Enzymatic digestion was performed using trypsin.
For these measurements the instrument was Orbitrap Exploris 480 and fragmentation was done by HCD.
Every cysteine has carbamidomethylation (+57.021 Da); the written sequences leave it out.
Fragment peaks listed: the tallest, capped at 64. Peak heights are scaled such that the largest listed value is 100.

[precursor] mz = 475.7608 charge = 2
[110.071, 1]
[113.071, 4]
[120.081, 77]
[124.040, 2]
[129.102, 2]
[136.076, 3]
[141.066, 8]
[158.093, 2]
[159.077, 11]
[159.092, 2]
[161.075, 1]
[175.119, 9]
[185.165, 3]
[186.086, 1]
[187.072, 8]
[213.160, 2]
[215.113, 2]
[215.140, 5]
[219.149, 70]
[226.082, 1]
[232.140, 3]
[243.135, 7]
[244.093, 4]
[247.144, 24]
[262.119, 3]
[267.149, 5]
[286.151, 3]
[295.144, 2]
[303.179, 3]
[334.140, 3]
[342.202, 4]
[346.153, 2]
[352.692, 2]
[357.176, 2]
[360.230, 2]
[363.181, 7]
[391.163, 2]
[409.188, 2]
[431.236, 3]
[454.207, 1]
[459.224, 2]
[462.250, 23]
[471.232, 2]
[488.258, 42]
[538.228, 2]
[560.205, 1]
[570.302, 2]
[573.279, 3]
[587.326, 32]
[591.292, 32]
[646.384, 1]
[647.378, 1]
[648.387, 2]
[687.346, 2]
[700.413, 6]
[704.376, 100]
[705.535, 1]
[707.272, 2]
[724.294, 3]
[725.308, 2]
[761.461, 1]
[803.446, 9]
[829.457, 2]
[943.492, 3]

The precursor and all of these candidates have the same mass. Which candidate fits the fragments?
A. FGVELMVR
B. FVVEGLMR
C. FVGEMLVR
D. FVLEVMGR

(D)

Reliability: 99%
Identified fragments:
175.119  y1
232.140  y2
363.181  y3
462.250  y4
591.292  y5
704.376  y6
352.692  y6^2
803.446  y7
247.144  b2
360.230  b3
158.093  y1-NH3
215.113  y2-NH3
346.153  y3-NH3
573.279  y5-H2O
687.346  y6-NH3
219.149  a2
185.165  int(VL-CO)
213.160  int(VL)
215.140  int(LE-CO)
243.135  int(LE)
342.202  int(VLE)
120.081  Imm-F